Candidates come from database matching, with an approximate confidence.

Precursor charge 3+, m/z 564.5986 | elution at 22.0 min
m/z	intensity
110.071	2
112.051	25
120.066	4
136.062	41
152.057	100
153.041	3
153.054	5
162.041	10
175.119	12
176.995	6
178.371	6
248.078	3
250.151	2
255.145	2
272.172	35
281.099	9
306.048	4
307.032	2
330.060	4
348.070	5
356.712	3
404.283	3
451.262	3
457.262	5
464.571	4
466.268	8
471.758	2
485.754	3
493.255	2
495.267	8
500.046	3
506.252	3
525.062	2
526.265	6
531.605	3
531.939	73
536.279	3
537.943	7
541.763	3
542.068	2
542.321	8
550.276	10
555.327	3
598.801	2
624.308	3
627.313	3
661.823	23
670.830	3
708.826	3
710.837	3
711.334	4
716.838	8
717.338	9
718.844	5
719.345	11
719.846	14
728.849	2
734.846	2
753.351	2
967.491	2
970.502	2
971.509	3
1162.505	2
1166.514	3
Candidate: [TMTpro]-GHGREEEPGS[Phospho]PR
Estimated probability: 0.99
Modifications: a TMTpro tag on the N-terminus and phosphorylation on S10; Chemical formula: C60[13C]7H108N21[15N]2O26P; Calculated mass: 1690.7749 Da; Intensity explained: 34%; Cleavages seen: 8 of 11; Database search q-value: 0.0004; Source protein: Tumor suppressor candidate gene 1 protein homolog (Tusc1, Q673H1); Protein positions: 137-148; Observed mass: 1690.774 Da
Marked peaks: 175.119 [y1], 272.172 [y2], 250.151 [b2++], 356.712 [b4++], 970.502 [b6], 485.754 [b6++], 550.276 [b7++], 598.801 [b8++], 627.313 [b9++], 255.145 [y2-NH3], 495.267 [y5-H3PO4], 624.308 [y6-H3PO4], 753.351 [y7-H3PO4], 541.763 [b7-NH3++], 661.823 [b10-H3PO4++], 531.939 [precursor-H3PO4+++], 110.071 [imm H]

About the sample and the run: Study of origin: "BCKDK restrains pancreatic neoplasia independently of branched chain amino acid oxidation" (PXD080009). The sample comes from Mus musculus. Mouse pancreas tissue from a KRAS G12D PanIN model was analysed to study the role of BCKDK and BCKDH complex loss in pancreatic neoplasia. Phosphopeptides were enriched and quantified with TMT 16-plex labelling. The sample: material: pancreas tissue; extract: phosphopeptide enrichment (Fe-NTA). Protease for the digest: trypsin. Spectra from Orbitrap Fusion Lumos, fragmentation method HCD.